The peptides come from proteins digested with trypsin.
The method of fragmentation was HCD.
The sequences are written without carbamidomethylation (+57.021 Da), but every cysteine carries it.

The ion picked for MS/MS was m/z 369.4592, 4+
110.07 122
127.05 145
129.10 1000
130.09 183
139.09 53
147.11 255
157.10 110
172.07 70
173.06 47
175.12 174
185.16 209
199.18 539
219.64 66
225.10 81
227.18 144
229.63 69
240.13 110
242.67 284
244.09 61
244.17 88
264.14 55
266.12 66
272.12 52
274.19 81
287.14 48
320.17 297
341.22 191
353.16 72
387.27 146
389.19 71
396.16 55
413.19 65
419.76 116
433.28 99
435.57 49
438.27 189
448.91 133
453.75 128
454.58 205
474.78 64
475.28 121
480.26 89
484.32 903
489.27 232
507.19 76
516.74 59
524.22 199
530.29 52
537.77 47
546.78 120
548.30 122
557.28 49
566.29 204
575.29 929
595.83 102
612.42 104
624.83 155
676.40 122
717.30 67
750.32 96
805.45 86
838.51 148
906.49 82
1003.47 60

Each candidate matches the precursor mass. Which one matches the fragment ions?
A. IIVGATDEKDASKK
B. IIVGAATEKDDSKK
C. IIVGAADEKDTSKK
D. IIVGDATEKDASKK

(D)
b and y ions that find a matching peak: 10 for A, 6 for B, 6 for C and 13 for D.

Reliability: very strong
Peak assignments:
  129.10 y1-H2O
  130.09 y1-NH3
  147.11 y1
  199.18 a2
  227.18 b2
  244.09 internal-GDA
  272.12 internal-VGD
  433.28 y4
  453.75 y8++
  454.58 y13+++
  480.26 y9-H2O++
  489.27 y9++
  530.29 y5-H2O
  537.77 y10-H2O++
  546.78 y10++
  548.30 y5
  566.29 y11-H2O++
  575.29 y11++
  624.83 y12++
  676.40 y6
  805.45 y7
  906.49 y8